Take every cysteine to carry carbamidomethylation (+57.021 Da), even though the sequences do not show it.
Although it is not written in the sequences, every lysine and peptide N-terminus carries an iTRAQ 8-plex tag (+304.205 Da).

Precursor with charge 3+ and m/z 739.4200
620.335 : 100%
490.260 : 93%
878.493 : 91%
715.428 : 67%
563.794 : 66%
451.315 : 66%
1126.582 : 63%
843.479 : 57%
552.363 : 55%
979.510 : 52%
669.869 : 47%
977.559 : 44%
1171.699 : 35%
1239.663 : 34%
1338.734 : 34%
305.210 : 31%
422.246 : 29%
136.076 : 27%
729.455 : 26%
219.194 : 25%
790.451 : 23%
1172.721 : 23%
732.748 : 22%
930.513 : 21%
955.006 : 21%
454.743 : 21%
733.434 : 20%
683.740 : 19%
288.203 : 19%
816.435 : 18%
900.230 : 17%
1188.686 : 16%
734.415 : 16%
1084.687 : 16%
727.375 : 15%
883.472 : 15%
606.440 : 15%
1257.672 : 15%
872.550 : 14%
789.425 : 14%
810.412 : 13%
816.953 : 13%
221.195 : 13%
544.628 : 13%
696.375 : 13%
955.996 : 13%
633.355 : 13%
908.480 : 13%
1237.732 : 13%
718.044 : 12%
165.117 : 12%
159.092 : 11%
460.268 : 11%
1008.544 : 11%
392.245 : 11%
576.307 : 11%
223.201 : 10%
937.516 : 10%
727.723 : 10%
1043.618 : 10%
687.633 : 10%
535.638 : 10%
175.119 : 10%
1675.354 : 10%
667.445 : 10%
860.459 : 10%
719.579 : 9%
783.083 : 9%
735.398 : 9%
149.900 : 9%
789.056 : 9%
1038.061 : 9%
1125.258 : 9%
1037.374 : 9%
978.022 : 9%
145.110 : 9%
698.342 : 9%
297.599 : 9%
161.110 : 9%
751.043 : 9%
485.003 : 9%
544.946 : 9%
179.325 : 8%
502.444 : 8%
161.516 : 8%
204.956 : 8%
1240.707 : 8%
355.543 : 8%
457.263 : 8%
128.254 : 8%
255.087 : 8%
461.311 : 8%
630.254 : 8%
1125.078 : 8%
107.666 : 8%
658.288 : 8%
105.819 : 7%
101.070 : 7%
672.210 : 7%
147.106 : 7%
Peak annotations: 451.32 -> y1 | 552.36 -> y2 | 715.43 -> y3 | 878.49 -> y4 | 977.56 -> y5 | 908.48 -> b5 | 979.51 -> b6 | 1126.58 -> b7 | 1239.66 -> b8 | 1338.73 -> b9 | 101.07 -> imm. Q | 136.08 -> imm. Y | 305.21 -> whole tag
Potential peptides: {"FVDQNAFLVYYTK": "probable"}
Mods: only the fixed ones; Formula: C92[13C]14H158N22[15N]2O27; Monoisotopic mass: 2215.2139 Da; Precursor error: +11.0 ppm; Matched intensity: 29%; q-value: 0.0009

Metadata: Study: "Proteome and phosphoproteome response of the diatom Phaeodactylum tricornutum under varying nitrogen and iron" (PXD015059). The material is from Phaeodactylum tricornutum. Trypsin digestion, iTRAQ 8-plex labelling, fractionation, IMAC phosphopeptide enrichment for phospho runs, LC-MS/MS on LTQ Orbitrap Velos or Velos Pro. Conditions of this sample: material: cells. The protein sample was treated with trypsin for digestion. Analysis was carried out on LTQ Orbitrap Velos.